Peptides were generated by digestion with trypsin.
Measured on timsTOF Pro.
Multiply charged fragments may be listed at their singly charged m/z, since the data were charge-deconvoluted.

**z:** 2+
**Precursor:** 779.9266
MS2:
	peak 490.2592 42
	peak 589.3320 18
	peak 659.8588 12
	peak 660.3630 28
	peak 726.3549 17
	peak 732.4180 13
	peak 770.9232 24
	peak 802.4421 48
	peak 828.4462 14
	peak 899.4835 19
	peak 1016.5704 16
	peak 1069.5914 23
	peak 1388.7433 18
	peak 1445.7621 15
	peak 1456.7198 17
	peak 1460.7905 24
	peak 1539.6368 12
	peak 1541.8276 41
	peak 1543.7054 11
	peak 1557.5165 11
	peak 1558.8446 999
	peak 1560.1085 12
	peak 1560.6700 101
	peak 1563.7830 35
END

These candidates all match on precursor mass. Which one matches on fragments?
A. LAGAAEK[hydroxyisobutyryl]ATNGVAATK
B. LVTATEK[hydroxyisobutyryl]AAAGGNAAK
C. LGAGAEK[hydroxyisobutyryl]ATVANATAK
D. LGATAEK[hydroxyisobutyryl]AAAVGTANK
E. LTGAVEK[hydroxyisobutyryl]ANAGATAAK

Candidate D.

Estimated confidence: probable
Assigned peaks:
1558.8446,prec
802.4421,y(9)
490.2592,y(5)
660.3630,y(7)
770.9232,prec-H2O^2
1069.5914,b(11)
899.4835,b(9)
589.3320,y(6)
1388.7433,y(14)
1016.5704,y(10)
1445.7621,y(15)
828.4462,b(8)